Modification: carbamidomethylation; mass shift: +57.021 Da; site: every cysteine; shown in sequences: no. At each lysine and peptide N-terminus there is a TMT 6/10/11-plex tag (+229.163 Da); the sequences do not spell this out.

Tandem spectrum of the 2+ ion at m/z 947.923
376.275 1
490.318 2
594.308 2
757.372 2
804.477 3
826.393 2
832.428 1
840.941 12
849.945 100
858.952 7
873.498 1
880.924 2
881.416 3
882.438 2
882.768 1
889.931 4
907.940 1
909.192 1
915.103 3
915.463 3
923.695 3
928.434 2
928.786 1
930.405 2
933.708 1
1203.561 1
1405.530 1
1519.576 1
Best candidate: SYNYS[Phospho]S[Phospho]SNINK (confidence 0.85); alternatively another sequence or form (confidence 0.15)
Mods: phosphorylation on S5 and phosphorylation on S6 | Chemical formula: C70[13C]8H123N17[15N]2O31P2 | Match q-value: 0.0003 | Species: Plasmodium falciparum | Observed mass: 1893.831 Da | Order taken from the database: S1-N3, S7-I9
Marked peaks: 376.275 is y1; 490.318 is y2; 594.308 is b3; 757.372 is b4; 804.477 is y5; 826.393 is b5-H3PO4; 873.498 is y6-H3PO4; 1203.561 is y8-H3PO4; 1405.530 is b9; 1519.576 is b10

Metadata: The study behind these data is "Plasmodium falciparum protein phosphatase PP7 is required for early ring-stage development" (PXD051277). The analysed material came from Plasmodium falciparum 3D7. Conditions of this sample: strain: 3D7 DiCre PP7-HA:loxP; material: schizonts (saponin-lysed parasite pellet); medium: RPMI 1640 with Albumax II in human erythrocytes; extract: SMOAC phosphopeptide enrichment, basic reversed-phase fractionation; tmt channels: vehicle (DMSO) vs rapamycin-induced PP7 disruption, 5 each; fraction: fraction 4. Protein digestion was performed with trypsin. The spectra come from Orbitrap Eclipse, and fragmentation was by CID.